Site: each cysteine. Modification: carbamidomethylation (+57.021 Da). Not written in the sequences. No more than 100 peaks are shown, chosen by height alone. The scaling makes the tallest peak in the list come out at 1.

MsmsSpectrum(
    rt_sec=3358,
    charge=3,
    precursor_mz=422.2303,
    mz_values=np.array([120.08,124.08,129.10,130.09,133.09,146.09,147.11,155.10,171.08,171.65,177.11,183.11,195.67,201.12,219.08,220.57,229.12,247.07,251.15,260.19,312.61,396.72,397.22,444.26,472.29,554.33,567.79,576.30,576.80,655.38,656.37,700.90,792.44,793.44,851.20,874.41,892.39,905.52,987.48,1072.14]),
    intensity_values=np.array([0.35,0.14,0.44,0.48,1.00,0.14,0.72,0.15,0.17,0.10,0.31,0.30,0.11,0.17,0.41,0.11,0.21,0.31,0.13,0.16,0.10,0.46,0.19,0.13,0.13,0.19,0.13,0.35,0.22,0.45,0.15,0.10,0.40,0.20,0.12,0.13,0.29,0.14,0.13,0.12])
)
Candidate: LDMLHTFFLK
Match confidence: very strong, 99%
Mods: none; Chemical formula: C61H93N13O14S; Monoisotopic mass: 1263.6686 Da; Mass error: +0.4 ppm; Share of listed intensity explained: 61%; Bond coverage: 8 of 9; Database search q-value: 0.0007; Protein: Eukaryotic translation initiation factor 5 (C37C3.2, Q22918); Protein positions: 223-232; Species: Caenorhabditis elegans; Precursor neutral mass: 1263.669 Da; Stretches of unproven order: none
Assigned peaks: [(120.08, "Imm-F"), (129.10, "y1-H2O"), (130.09, "y1-NH3"), (147.11, "y1"), (201.12, "a2"), (219.08, "internal DM-CO"), (229.12, "b2"), (247.07, "internal DM"), (251.15, "internal LH"), (260.19, "y2"), (396.72, "y6 2+"), (397.22, "y6 2+ 13C"), (444.26, "y7-H2O 2+"), (554.33, "y4"), (567.79, "y9-NH3 2+"), (576.30, "y9 2+"), (576.80, "y9 2+ 13C"), (655.38, "y5"), (792.44, "y6"), (905.52, "y7"), (987.48, "b8-H2O")]

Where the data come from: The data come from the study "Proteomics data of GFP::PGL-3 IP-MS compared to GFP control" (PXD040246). Taxonomy: Caenorhabditis elegans. enzyme=trypsin. Note that the data were acquired on Orbitrap Exploris 480 with HCD fragmentation.